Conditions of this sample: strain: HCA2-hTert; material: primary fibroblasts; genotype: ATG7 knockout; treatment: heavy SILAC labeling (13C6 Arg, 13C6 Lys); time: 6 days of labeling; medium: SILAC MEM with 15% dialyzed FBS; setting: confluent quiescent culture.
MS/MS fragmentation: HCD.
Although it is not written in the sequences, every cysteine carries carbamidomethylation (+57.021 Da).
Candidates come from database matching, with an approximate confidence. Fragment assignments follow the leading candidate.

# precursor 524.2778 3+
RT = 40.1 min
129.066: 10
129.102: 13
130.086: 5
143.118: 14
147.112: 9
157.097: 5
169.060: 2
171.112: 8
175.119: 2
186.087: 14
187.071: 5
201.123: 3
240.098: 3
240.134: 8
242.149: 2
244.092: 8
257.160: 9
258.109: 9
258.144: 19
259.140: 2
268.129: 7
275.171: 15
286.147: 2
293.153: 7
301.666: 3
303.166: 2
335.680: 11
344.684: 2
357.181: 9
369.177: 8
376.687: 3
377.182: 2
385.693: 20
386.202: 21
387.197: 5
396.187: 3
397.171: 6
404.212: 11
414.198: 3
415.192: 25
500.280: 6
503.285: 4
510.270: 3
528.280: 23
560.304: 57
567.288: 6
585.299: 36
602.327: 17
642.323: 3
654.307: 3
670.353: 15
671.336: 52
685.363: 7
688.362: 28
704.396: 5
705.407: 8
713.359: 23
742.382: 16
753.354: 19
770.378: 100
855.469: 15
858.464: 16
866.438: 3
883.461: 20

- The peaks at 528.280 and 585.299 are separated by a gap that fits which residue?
  Subtraction gives 57.019, which matches the residue mass of glycine (G) (57.021).

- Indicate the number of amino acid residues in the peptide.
  A total of 14 residues.

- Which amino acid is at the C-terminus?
  K, that is, lysine.

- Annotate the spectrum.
    147.11 y1
  275.17 y2
  404.21 y3
  503.29 y4
  560.30 y5
  688.36 y6
  344.68 y6²⁺
  858.46 y8
  286.15 b2
  415.19 b3
  528.28 b4
  585.30 b5
  293.15 b5²⁺
  713.36 b6
  357.18 b6²⁺
  770.38 b7
  385.69 b7²⁺
  883.46 b8
  129.10 y1-H2O
  130.09 y1-NH3
  257.16 y2-H2O
  258.14 y2-NH3
  386.20 y3-H2O
  670.35 y6-H2O
  671.34 y6-NH3
  335.68 y6-H2O²⁺
  510.27 b4-H2O
  567.29 b5-H2O
  753.35 b7-NH3
  376.69 b7-H2O²⁺
  377.18 b7-NH3²⁺
  866.44 b8-NH3
  387.20 a3
  500.28 a4
  685.36 a6
  742.38 a7
  855.47 a8
  143.12 internal LG-CO
  157.10 internal GV
  171.11 internal LG
  186.09 internal GQ
  240.10 internal EQ-H2O
  242.15 internal LQ
  258.11 internal EQ
  414.20 internal QGVE

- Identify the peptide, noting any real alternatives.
  1. REELGQGLQGVEQK (confident, 99%)

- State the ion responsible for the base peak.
  That peak, m/z 770.378, is b7: the first 7 residues (REELGQG), charge 1+.

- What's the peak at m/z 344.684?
  The peak at m/z 344.684 is assigned to y6²⁺, which represents the last 6 residues (QGVEQK), charge 2+.

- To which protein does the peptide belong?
  Cytoskeleton-associated protein 4 (CKAP4, Q07065), residues 148 to 161.